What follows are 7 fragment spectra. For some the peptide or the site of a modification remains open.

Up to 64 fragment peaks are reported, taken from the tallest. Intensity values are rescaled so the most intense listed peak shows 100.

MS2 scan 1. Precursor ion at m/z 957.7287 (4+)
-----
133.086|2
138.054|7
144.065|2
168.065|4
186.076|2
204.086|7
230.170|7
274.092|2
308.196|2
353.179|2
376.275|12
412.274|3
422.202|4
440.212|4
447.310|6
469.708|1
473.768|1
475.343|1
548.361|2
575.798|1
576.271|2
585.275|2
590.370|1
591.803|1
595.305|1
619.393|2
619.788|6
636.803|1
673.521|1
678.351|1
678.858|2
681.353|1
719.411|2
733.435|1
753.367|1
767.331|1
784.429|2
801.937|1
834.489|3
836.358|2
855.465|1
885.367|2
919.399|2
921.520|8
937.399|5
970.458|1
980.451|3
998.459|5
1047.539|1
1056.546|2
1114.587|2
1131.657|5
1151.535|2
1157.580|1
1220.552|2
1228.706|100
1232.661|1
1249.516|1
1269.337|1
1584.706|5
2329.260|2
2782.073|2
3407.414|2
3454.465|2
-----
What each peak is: y1 +K(tmt) (376.275), y2 +A (447.310), y3 +T (548.361), y4 +A (619.393), y5 +N (733.435), y6 +T (834.489), y7 +S (921.520), y9 +PI (1131.657), y10 +P (1228.706), b4 (767.331), y19-17(2+) (1056.546), b2-98 (412.274), b5-18 (836.358), b6-18 (937.399), b8-18 (1151.535), b13-18 (1584.706), internal LPP (308.196), internal ASPP (353.179), internal PPASS (440.212), intact tag (230.170)
Call: (tmt)-IS(ph)PC(cam)STLTSSTASPPASSPC(cam)STLPPISTNATAK(tmt)
Confidence: probable, 90%

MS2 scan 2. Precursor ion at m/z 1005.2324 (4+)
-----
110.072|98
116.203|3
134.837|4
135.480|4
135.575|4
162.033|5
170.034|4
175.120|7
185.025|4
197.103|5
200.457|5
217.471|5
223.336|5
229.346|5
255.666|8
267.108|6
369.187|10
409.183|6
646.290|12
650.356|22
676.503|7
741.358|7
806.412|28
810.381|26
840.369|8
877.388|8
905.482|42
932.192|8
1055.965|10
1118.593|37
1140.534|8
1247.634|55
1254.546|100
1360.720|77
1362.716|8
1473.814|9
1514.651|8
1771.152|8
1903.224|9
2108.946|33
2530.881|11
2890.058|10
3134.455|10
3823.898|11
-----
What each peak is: y1 +R (175.120), y7 (806.412), y8 +V (905.482), y10 +NV (1118.593), y11 +E (1247.634), y12 +I (1360.720), y13 +L (1473.814), b3 +(tmt)-C(cam)FI (650.356), b4 +C(cam) (810.381), b8 (1254.546), b10 +PY (1514.651), b15 (2108.946), y3-17 (369.187), internal HE (267.108), internal PYHETL (741.358), immonium H (110.072)
Call: (tmt)-C(cam)FIC(cam)NSQDPYHETLNPDSHLIENVVTTFAPNR
Confidence: probable, 90%

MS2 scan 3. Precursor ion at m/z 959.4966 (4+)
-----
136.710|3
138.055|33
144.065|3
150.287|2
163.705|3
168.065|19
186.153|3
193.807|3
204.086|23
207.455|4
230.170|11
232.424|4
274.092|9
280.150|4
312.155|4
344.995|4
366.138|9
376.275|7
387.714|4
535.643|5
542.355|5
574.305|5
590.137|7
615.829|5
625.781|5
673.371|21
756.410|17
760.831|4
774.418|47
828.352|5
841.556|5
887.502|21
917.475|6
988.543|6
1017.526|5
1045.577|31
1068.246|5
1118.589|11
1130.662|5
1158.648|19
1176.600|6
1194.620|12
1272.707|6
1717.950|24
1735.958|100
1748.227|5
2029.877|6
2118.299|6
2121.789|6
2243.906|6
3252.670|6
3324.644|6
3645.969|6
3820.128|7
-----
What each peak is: y1 +K(tmt) (376.275), y12(2+) (917.475), y14(2+) +SL (1017.526), b4 (574.305), b5 +V (673.371), b6 +T (774.418), b7 +L (887.502), b8 +T (988.543), b9 +G (1045.577), b10 +I (1158.648), b11 +N (1272.707), y9-98 (1194.620), y12-98 (1735.958), y17-98(2+) (1118.589), b6-18 (756.410), a10 (1130.662), intact tag (230.170)
Call: (tmt)-ATDGVTLTGINQTGDQSLPSK(tmt)PSSVSS(ph)YEK(tmt)
Confidence: unlikely, 30%
Other possibilities: (tmt)-ATDGVTLTGINQTGDQSLPSK(tmt)PSSVS(ph)SYEK(tmt) (unlikely, 25%); (tmt)-ATDGVTLTGINQTGDQSLPSK(tmt)PS(ph)SVSSYEK(tmt) (unlikely, 15%); (tmt)-ATDGVTLTGINQTGDQSLPSK(tmt)PSS(ph)VSSYEK(tmt) (unlikely, 15%)
The peaks do not settle the modification site.

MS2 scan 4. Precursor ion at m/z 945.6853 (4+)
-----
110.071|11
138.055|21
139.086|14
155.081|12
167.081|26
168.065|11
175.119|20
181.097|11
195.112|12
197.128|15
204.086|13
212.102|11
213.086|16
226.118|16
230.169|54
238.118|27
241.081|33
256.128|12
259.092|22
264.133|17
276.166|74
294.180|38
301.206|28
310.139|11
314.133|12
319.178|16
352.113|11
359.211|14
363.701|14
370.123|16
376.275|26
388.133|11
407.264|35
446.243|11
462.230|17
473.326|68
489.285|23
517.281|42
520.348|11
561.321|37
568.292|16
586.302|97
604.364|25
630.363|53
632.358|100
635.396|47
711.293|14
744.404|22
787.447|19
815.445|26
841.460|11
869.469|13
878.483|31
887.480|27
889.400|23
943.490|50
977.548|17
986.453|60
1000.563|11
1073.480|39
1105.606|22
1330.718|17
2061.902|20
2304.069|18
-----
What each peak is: y1 +R (175.119), y5 (635.396), y7 +NE (878.483), y8 +V (977.548), y9 +Q (1105.606), y11 +PQ (1330.718), b1 +(tmt)-A (301.206), b3 +PY (561.321), b4 +A (632.358), b7 +PGT (887.480), b8 +L (1000.563), b7-18 (869.469), a4 (604.364), internal APG (226.118), internal PGT-18 (238.118), internal PGT (256.128), internal PPD (310.139), immonium H (110.071), intact tag (230.169)
Call: (tmt)-APYAPGTLPDS(ph)PPDSGSEAYS(ph)PQQVNEPHLLR
Confidence: unlikely, 30%
Other possibilities: (tmt)-APYAPGTLPDS(ph)PPDSGSEAY(ph)SPQQVNEPHLLR (unlikely, 10%); (tmt)-APYAPGTLPDS(ph)PPDS(ph)GSEAYSPQQVNEPHLLR (unlikely, 10%); (tmt)-APYAPGTLPDS(ph)PPDSGS(ph)EAYSPQQVNEPHLLR (unlikely, 10%); other (possible, 40%)
The peaks do not settle the modification site.

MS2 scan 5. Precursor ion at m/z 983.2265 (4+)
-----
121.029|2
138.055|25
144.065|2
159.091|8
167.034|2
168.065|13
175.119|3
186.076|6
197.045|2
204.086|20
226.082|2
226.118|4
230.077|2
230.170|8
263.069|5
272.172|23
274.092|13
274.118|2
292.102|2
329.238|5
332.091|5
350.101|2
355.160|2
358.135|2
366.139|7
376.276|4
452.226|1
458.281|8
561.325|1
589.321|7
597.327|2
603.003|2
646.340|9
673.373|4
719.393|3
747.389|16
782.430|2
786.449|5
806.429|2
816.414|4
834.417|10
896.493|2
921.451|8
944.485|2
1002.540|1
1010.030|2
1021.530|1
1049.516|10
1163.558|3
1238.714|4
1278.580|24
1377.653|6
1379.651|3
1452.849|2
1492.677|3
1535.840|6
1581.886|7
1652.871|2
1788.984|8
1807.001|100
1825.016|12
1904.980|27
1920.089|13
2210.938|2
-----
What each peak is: y1 +R (175.119), y2 +P (272.172), y14 (1904.980), b1 +(tmt)-V (329.238), b2 +E (458.281), b3 +M (589.321), b4 +G (646.340), b5 +T (747.389), b6 +S (834.417), b7 +S (921.451), b8 +Q (1049.516), b9 +N (1163.558), b10 +D (1278.580), b11 +V (1377.653), b12 +D (1492.677), y9-98 (1238.714), y11-98 (1452.849), y12-98 (1581.886), y14-98 (1807.001), y14-17(2+) (944.485), y15-98 (1920.089), b6-18 (816.414), a3 (561.325), a5 (719.393), a6 (806.429), internal PQ (226.118), internal ND (230.077), internal DM(ox) (263.069), internal SW (274.118), internal DM(ox)S-18 (332.091), internal DM(ox)S (350.101), internal PQE (355.160), internal QND (358.135), immonium W (159.091), intact tag (230.170)
Call: (tmt)-VEMGTSSQNDVDM(ox)SWIPQETLNQINK(tmt)AS(ph)PR
Confidence: probable, 95%

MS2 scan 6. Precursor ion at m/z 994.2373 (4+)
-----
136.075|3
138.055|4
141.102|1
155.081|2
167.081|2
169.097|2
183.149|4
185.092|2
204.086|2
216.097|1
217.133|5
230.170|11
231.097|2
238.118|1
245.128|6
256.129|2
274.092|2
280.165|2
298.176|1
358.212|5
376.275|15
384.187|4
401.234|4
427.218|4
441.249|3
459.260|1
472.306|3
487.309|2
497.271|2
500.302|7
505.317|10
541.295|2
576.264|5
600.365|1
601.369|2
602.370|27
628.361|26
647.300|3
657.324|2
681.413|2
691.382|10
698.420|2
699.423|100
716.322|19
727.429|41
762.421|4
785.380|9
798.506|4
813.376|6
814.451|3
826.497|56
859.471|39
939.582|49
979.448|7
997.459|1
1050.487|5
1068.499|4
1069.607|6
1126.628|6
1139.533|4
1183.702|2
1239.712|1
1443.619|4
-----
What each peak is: y1 +K(tmt) (376.275), y2 +E (505.317), y4 +GE (691.382), y5 +A (762.421), y6 +P (859.471), y8 +PI (1069.607), y9 +G (1126.628), y10 +L (1239.712), b3 +(tmt)-C(cam)GE (576.264), b4 +A (647.300), y2-18 (487.309), b5-98 (716.322), b6-98 (813.376), b8-98 (997.459), b9-98 (1068.499), b10-98 (1139.533), b13-98 (1443.619), internal PSA-18 (238.118), internal PSA (256.129), internal PSL-18 (280.165), internal PSL (298.176), internal PASQ (384.187), internal PSLE (427.218), internal PASQL (497.271), intact tag (230.170)
Call: (tmt)-C(cam)GEAS(ph)PPSAAC(cam)GSPASQLVATPSLELGPIPAGEEK(tmt)
Confidence: likely, 80%
Other possibilities: other (unlikely, 20%)

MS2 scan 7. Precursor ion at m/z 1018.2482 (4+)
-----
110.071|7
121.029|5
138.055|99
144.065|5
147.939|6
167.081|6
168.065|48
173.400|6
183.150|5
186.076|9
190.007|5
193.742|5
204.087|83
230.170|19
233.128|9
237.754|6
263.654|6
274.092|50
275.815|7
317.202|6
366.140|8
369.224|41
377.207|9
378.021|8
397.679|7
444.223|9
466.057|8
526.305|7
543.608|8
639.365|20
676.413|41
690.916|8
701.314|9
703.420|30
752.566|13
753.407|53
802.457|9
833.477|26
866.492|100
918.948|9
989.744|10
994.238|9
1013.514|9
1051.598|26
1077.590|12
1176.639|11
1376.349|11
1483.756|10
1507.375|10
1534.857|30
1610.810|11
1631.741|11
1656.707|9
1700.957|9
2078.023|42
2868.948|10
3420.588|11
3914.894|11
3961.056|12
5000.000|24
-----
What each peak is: y4 (703.420), b1 +(tmt)-S (317.202), b4 +PPQ (639.365), b5 +N (753.407), b6 +I (866.492), b8 +PN (1077.590), y17-98 (2078.023), immonium H (110.071), intact tag (230.170)
Call: (tmt)-SPPQNIPNPYLEDTVPINVC(cam)GGHSQQQS(ph)PTEK(tmt)
Confidence: possible, 55%
Other possibilities: other (possible, 45%)

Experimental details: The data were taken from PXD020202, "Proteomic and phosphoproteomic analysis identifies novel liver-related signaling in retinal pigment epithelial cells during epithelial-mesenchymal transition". Sample: Homo sapiens. Urea lysis, reduction/alkylation, trypsin digestion, TMT 10-plex labelling, high-pH reversed-phase fractionation (24 global, 12 Fe3+-IMAC phospho fractions), nano C18 LC on Q Exactive, data-dependent HCD top 12. Proteolytic enzyme: trypsin. Measured on Q Exactive. Fragments with a clear isotope pattern were recalculated as singly charged ions.